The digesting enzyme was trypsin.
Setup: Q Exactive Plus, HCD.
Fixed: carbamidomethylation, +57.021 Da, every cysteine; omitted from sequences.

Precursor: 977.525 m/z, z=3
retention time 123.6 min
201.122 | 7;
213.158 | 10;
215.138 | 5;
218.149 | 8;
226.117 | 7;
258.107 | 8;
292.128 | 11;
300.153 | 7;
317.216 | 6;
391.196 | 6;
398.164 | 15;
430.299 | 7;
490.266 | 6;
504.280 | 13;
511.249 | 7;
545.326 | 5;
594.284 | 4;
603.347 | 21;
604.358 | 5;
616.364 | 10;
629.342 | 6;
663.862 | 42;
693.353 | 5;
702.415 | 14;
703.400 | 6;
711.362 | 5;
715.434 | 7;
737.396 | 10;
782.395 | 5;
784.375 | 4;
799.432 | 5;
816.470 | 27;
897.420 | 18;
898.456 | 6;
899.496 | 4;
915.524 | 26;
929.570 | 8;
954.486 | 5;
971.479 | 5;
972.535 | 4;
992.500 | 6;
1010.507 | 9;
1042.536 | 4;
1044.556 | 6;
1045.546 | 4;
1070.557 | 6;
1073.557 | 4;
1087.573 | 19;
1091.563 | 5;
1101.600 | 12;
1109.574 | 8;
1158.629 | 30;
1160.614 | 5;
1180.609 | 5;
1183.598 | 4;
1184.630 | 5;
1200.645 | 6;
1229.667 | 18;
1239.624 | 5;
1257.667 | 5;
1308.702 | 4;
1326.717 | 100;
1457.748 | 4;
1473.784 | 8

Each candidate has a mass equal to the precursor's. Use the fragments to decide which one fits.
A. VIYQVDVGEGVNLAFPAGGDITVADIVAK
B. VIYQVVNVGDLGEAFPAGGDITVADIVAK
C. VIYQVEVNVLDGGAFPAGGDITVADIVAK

Result: B, VIYQVVNVGDLGEAFPAGGDITVADIVAK. Count the b and y ions that match: 19 for A, 24 for B and 20 for C.

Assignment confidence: secure, 99%
Fragment ions: y14 (1326.72), y14^2 (663.86), y12 (1158.63), b8 (915.52), b5 (603.35), b10 (1087.57), y13 (1229.67), internal PAGGD (398.16), b6 (702.42), b4 (504.28), y11 (1101.60), internal YQ (292.13), y6 (616.36), b2 (213.16), y15^2 (737.40), y9 (929.57), y2 (218.15), y15 (1473.78), internal GEA (258.11), internal PAGGDI (511.25), y2-17 (201.12), internal LGE (300.15), y7 (715.43), y4 (430.30), internal PAG (226.12), b11 (1200.65), y3 (317.22), internal YQVV (490.27), internal YQV (391.20), b10-17 (1070.56), b7-17 (799.43), b12 (1257.67), y20-17^2 (971.48), internal IT (215.14), y5 (545.33), b14 (1457.75), b9 (972.54), y14-18 (1308.70)